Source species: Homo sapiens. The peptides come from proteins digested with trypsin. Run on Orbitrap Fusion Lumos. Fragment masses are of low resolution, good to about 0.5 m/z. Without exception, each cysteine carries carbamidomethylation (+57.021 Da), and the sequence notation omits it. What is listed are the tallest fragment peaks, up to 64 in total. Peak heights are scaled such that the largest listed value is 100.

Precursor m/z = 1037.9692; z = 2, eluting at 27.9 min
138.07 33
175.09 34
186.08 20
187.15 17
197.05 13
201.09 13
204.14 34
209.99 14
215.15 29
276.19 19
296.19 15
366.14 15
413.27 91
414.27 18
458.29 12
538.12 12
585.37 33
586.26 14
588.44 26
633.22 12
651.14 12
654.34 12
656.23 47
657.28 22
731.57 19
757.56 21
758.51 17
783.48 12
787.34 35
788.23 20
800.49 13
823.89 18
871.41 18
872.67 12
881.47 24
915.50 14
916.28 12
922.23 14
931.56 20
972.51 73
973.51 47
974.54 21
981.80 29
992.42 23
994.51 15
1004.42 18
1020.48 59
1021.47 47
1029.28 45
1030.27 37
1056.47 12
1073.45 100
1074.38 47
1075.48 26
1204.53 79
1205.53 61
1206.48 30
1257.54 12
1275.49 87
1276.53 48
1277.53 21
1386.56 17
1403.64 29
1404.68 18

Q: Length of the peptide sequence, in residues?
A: Length: 19 residues.

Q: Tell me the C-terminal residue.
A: That is arginine (R).

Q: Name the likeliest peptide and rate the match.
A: LTVDDQQAMTGQMAGDHTR
Confidence in the match: confident, 99%

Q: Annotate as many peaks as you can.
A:
* 175.09 = y1
* 276.19 = y2
* 413.27 = y3
* 585.37 = y5
* 656.23 = y6
* 787.34 = y7
* 915.50 = y8
* 972.51 = y9
* 1073.45 = y10
* 1204.53 = y11
* 1275.49 = y12
* 1403.64 = y13
* 823.89 = y15²⁺
* 881.47 = y16²⁺
* 215.15 = b2
* 800.49 = b7
* 871.41 = b8
* 1056.47 = y10-NH3
* 1257.54 = y12-H2O
* 1386.56 = y13-NH3
* 197.05 = b2-H2O
* 296.19 = b3-H2O
* 654.34 = b6-H2O
* 783.48 = b7-NH3
* 1029.28 = precursor-H2O²⁺
* 414.27 = y3 iso1
* 586.26 = y5 iso1
* 657.28 = y6 iso1
* 788.23 = y7 iso1
* 973.51 = y9 iso1
* 1074.38 = y10 iso1
* 1205.53 = y11 iso1
* 1276.53 = y12 iso1
* 1404.68 = y13 iso1

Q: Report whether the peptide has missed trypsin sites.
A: It has none.

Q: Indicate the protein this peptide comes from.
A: Neurexin-1 (NRXN1, Q9ULB1), residues 823 to 841.

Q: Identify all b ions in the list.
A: b2, b7 and b8.